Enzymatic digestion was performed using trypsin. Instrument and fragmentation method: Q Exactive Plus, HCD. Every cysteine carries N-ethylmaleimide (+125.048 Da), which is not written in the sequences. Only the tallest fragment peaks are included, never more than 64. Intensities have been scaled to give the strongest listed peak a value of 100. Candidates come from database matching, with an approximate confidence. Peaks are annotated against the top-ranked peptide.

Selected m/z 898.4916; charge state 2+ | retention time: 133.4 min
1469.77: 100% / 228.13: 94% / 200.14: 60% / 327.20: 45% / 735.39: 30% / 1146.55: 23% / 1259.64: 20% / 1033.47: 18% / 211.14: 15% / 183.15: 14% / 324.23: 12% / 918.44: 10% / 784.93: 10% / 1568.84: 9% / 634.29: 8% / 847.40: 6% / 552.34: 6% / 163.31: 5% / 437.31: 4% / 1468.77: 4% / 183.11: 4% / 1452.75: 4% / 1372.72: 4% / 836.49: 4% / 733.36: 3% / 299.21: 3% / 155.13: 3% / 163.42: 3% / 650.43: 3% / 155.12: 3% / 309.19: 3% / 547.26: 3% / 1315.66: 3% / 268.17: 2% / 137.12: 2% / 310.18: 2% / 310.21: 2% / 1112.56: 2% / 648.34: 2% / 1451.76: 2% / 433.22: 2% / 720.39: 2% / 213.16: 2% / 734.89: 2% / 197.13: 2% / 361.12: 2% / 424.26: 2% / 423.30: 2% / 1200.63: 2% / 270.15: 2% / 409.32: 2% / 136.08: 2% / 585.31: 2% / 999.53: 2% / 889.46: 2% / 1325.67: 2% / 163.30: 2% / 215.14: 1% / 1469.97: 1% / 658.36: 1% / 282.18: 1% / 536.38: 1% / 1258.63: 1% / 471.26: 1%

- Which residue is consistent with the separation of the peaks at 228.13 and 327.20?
  The gap is 99.07, which matches valine (V), residue mass 99.07.

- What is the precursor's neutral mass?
  Evaluating 2 × (m/z − 1.00728) gives 1794.969 Da.

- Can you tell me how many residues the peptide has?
  16 residues.

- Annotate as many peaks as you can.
  155.13 is y1 +K[Label:13C(6)15N(2)], 270.15 is y2 +D, 433.22 is y3 +Y, 547.26 is y4 +N, 634.29 is y5 +S, 733.36 is y6 +V, 847.40 is y7 +N, 918.44 is y8 +A, 1033.47 is y9 +D, 1146.55 is y10 +L, 1259.64 is y11 +L, 1372.72 is y12 +I, 1469.77 is y13 +P, 735.39 is y13++, 1568.84 is y14 +V, 784.93 is y14++, 228.13 is b2 +NI, 327.20 is b3 +V, 424.26 is b4 +P, 650.43 is b6 +IL, 137.12 is y1-H2O, 1451.76 is y13-H2O, 1452.75 is y13-NH3, 309.19 is b3-H2O, 310.18 is b3-NH3, 200.14 is a2, 299.21 is a3, 183.15 is PI-CO internal, 197.13 is VP internal, 211.14 is PI internal, 213.16 is IV internal, 310.21 is IVP internal, 324.23 is PIL internal, 423.30 is IVPI internal, 437.31 is PILL internal, 552.34 is PILLD internal, 136.08 is imm. Y

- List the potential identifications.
  NIVPILLDANVSNYDK[Label:13C(6)15N(2)] (0.99)